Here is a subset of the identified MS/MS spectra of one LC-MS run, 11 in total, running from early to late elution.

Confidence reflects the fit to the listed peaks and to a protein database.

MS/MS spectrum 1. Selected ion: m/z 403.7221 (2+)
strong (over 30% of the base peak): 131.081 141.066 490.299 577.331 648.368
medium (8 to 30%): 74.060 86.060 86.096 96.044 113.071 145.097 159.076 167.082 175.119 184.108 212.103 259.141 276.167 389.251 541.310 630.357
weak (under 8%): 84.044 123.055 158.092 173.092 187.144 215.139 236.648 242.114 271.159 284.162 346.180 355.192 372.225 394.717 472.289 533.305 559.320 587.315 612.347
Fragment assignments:
- y1, 175.12
- y2, 276.17
- y3, 389.25
- y4, 490.30
- y5, 577.33
- y6, 648.37
- b2, 159.08
- y1-NH3, 158.09
- y2-NH3, 259.14
- y3-NH3, 372.23
- y4-H2O, 472.29
- y4-H2O^2+, 236.65
- y5-H2O, 559.32
- y6-H2O, 630.36
- b2-H2O, 141.07
- b3-H2O, 212.10
- a2, 131.08
- parent-H2O^2+, 394.72
- TA-CO internal, 145.10
- TA internal, 173.09
- TL-CO internal, 187.14
- TL internal, 215.14
- immonium T, 74.06
- immonium L/I, 86.10
Ranking: {"GTASTLTR": "99%"}
Elemental formula: C32H59N11O13
Precursor error: +0.3 ppm
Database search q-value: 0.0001
Protein: Large ribosomal subunit protein uL4c (KIW84_046333, A0A9D4XMU7)
Residues the ladder does not order: G1-T2

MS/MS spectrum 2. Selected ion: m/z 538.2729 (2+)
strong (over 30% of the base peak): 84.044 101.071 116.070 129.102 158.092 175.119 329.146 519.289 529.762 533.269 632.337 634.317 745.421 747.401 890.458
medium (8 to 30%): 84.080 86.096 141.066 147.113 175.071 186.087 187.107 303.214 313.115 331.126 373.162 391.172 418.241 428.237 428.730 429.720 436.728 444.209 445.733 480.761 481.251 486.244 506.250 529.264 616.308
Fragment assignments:
- y1, 175.12
- y3, 418.24
- y4, 533.27
- y5, 632.34
- y6, 745.42
- y8^2+, 480.76
- b3, 331.13
- b4, 444.21
- y1-NH3, 158.09
- y7-H2O^2+, 428.24
- y7-NH3^2+, 428.73
- b3-H2O, 313.12
- a2, 175.07
- parent-H2O^2+, 529.26
- parent-NH3^2+, 529.76
- immonium Q-NH3, 84.04
- immonium K-NH3, 84.08
- immonium L/I, 86.10
- immonium Q, 101.07
Ranking: {"DSQLVDKDR": "99%"}
Elemental formula: C43H74N14O18
Precursor error: +0.6 ppm
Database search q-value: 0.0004
Protein: PORR domain-containing protein (KIW84_030158, A0A9D5AYY2)
Residues the ladder does not order: S2-Q3, K7-D8

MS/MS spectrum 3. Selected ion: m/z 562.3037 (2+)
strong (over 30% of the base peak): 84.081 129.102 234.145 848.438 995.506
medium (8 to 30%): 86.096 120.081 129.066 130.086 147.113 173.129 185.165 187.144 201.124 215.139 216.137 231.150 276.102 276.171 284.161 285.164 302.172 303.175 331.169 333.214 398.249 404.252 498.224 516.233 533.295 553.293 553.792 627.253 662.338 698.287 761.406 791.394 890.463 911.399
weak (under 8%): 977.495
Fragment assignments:
- y1, 147.11
- y2, 234.15
- y3, 333.21
- y4, 404.25
- y5, 533.30
- y6, 662.34
- y7, 761.41
- y8, 848.44
- y9, 995.51
- b2, 276.17
- b7, 791.39
- b8, 890.46
- b9, 977.50
- y1-H2O, 129.10
- y1-NH3, 130.09
- y2-H2O, 216.14
- parent-NH3^2+, 553.79
- immonium K-NH3, 84.08
- immonium F, 120.08
Ranking: {"KFSVEEAVSK": "99%"}
Elemental formula: C50H82N12O17
Precursor error: +0.7 ppm
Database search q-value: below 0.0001
Protein: CRAL-TRIO domain-containing protein (KIW84_041872, A0A9D4X9S3)
Residues the ladder does not order: none

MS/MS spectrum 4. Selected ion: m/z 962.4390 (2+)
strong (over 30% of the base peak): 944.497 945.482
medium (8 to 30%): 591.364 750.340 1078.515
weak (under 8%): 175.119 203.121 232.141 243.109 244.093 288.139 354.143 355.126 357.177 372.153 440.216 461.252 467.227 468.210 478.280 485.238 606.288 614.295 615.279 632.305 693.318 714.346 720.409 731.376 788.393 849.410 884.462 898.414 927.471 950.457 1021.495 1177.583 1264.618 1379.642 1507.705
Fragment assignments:
- y6, 606.29
- y7, 693.32
- y8, 750.34
- y9, 849.41
- y10, 950.46
- y11, 1021.50
- y12, 1078.52
- y13, 1177.58
- y14, 1264.62
- y15, 1379.64
- y17, 1507.71
- b3, 288.14
- a2, 203.12
Ranking: {"MVGEGADSVGATVGSGSSNNK": "99%"}
Elemental formula: C75H126N24O33S
Precursor error: -0.3 ppm
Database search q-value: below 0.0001
Protein: Uncharacterized protein (KIW84_071019, A0A9D4VH92)
Residues the ladder does not order: M1-G3, G5-A6, G16-K21

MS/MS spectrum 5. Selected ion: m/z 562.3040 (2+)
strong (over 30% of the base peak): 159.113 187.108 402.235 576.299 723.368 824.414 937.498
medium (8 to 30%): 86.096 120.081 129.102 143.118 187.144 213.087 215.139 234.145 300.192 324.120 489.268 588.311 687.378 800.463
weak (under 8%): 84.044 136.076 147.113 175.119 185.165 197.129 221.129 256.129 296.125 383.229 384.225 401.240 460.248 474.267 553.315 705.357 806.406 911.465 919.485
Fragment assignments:
- y1, 147.11
- y2, 234.15
- y4, 402.24
- y5, 489.27
- y6, 576.30
- y7, 723.37
- y8, 824.41
- y9, 937.50
- b2, 187.11
- b3, 300.19
- b4, 401.24
- y1-H2O, 129.10
- y4-H2O, 384.23
- y7-H2O, 705.36
- y8-H2O, 806.41
- y9-H2O, 919.49
- y9-H2O^2+, 460.25
- b4-H2O, 383.23
- a2, 159.11
- IT-CO internal, 187.14
- IT-H2O internal, 197.13
- IT internal, 215.14
- SPA internal, 256.13
- immonium L/I, 86.10
- immonium F, 120.08
Ranking: {"SVITFSSPASK": "99%"}
Elemental formula: C50H82N12O17
Precursor error: +1.2 ppm
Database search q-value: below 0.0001
Protein: Tripeptidyl-peptidase 2 (KIW84_065364, A0A9D5A9N1)
Residues the ladder does not order: S1-V2, P8-A9

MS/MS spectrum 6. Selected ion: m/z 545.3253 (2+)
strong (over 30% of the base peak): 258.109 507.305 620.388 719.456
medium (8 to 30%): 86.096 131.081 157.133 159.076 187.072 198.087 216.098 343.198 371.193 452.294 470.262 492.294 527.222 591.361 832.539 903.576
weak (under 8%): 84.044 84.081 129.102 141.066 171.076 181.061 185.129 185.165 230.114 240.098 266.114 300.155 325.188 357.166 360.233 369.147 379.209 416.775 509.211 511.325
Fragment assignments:
- y4, 507.31
- y5, 620.39
- y6, 719.46
- y6^2+, 360.23
- y7, 832.54
- y7^2+, 416.78
- y8, 903.58
- y8^2+, 452.29
- b2, 187.07
- b3, 258.11
- b4, 371.19
- b5, 470.26
- y1-H2O, 129.10
- b3-H2O, 240.10
- a2, 159.08
- a3, 230.11
- a4, 343.20
- AL-CO internal, 157.13
- AL internal, 185.13
- DAL internal, 300.16
- immonium K-NH3, 84.08
- immonium L/I, 86.10
Ranking: {"ADALVIGFRK": "99%"}
Elemental formula: C50H84N14O13
Precursor error: +1.7 ppm
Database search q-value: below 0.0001
Protein: Rieske domain-containing protein (KIW84_071846, A0A9D4VJC8)
Residues the ladder does not order: A1-D2, G7-K10

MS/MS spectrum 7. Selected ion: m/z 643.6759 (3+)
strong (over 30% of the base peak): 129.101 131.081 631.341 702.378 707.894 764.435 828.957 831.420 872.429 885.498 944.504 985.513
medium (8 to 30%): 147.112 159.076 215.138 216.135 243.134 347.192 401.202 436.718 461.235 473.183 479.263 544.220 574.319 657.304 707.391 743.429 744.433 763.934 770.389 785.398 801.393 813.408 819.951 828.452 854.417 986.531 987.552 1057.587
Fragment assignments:
- y1, 147.11
- y3, 347.19
- y4, 461.24
- y5, 574.32
- y6, 631.34
- y7, 702.38
- y8, 831.42
- y9, 944.50
- y10, 1057.59
- b7, 801.39
- b7^2+, 401.20
- b8, 872.43
- b8^2+, 436.72
- b9, 985.51
- y1-H2O, 129.10
- y8-H2O, 813.41
- b8-H2O, 854.42
- LE-CO internal, 215.14
- SK internal, 216.14
- LE internal, 243.13
- PC(cam)SQ internal, 473.18
- PC(cam)SQA internal, 544.22
- PC(cam)SQAL internal, 657.30
Ranking: {"ISKPC(cam)SQALLEAGLNAEK": "99%"}
Elemental formula: C82H141N23O28S
Precursor error: +1.1 ppm
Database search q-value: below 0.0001
Residues the ladder does not order: I1-Q7, A16-E17

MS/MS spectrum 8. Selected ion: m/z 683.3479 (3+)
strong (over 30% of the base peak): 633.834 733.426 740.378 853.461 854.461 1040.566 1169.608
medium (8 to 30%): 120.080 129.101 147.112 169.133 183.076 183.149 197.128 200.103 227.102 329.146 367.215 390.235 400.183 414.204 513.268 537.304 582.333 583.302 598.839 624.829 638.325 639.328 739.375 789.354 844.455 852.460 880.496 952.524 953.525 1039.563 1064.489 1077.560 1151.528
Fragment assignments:
- y1, 147.11
- y4, 390.24
- y5, 537.30
- y7, 733.43
- y7^2+, 367.22
- y10, 1077.56
- b2, 200.10
- b3, 329.15
- b4, 400.18
- b5, 513.27
- y1-H2O, 129.10
- y8-NH3, 844.46
- b2-NH3, 183.08
- immonium F, 120.08
Ranking: {"AQEALQSSGVDTQPVFTAAK": "90%"}
Elemental formula: C88H142N24O32
Precursor error: -0.2 ppm
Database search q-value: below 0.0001
Residues the ladder does not order: A1-Q2, Q6-V10, D11-Q13, P14-V15, T17-A19

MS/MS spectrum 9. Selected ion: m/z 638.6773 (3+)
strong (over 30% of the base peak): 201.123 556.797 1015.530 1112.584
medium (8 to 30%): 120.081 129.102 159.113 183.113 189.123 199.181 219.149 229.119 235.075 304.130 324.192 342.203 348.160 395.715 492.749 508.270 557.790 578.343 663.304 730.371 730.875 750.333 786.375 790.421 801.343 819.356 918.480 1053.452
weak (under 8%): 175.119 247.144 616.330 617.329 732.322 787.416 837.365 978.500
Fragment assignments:
- y4, 578.34
- y6, 790.42
- y6^2+, 395.72
- y8, 918.48
- y9, 1015.53
- y9^2+, 508.27
- y10, 1112.58
- y10^2+, 556.80
- y13^2+, 730.37
- b2, 229.12
- b3, 342.20
- y1-H2O, 129.10
- b3-H2O, 324.19
- a2, 201.12
- SM(ox) internal, 235.08
- LSM(ox) internal, 348.16
- immonium F, 120.08
- y13^2+ M+1, 730.88
Ranking: {"EVLLSM(ox)LPPGAPDQFRK": "99%"}
Elemental formula: C86H140N22O25S
Precursor error: +1.0 ppm
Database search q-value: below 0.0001
Protein: Beta-carotene isomerase D27-like C-terminal domain-containing protein (KIW84_053164, A0A9D4WPP9)
Residues the ladder does not order: E1-V2, S5-L7, G10-A11, P12-D13, Q14-K17

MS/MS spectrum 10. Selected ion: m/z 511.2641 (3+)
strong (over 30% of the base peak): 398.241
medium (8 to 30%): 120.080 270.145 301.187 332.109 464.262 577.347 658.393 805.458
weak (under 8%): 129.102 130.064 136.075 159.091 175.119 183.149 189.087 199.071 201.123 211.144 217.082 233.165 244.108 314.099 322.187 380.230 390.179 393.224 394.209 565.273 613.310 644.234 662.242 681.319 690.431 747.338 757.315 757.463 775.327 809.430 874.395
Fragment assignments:
- y3, 301.19
- y4, 398.24
- y6, 658.39
- y7, 757.46
- b6, 662.24
- b7, 775.33
- b8, 874.40
- y1-H2O, 129.10
- y4-H2O, 380.23
- b6-H2O, 644.23
- b7-H2O, 757.32
- IP-CO internal, 183.15
- IP internal, 211.14
- GW internal, 244.11
- immonium F, 120.08
- immonium W, 159.09
Ranking: {"SSGWEDLVFIPPGK": "90%"}
Elemental formula: C72H106N16O21
Precursor error: -0.9 ppm
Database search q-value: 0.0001
Protein: Protein TIC 22, chloroplastic (TIC22, Q9ZST9)
Residues the ladder does not order: S1-D6, F9-I10, P12-K14

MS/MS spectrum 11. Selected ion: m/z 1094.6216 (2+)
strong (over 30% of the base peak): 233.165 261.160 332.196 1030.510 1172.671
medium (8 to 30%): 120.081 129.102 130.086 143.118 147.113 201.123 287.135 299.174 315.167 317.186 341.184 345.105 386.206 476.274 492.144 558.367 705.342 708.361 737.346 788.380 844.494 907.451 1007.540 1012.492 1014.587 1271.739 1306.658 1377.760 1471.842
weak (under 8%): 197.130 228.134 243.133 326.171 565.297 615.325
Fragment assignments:
- y1, 147.11
- y5, 558.37
- y8, 844.49
- y10, 1014.59
- y12, 1172.67
- y13, 1271.74
- y15, 1471.84
- b2, 261.16
- b3, 332.20
- y1-H2O, 129.10
- y1-NH3, 130.09
- y2-NH3, 201.12
- y3-NH3, 315.17
- a2, 233.17
- IN internal, 228.13
- TNA internal, 287.14
- NAL internal, 299.17
- AVTN internal, 386.21
- immonium F, 120.08
Ranking: {"LFAVGTGASLVGTAVTNALINAK": "90%"}
Elemental formula: C98H166N26O30
Precursor error: +1.1 ppm
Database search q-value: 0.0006
Protein: Protein RETICULATA-RELATED 4 (KIW84_073881, A0A9D4VSL0)
Residues the ladder does not order: L1-F2, V4-A8, S9-L10, G12-T13, A14-V15, T16-A18, L19-A22

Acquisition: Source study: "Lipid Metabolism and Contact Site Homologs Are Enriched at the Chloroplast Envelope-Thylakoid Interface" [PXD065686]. Taxon: Lathyrus oleraceus. Conditions of this sample: material: chloroplast membrane fraction; extract: sucrose gradient membrane fraction, in-gel tryptic digest. The protease used was trypsin. The instrument in this experiment was Orbitrap Eclipse.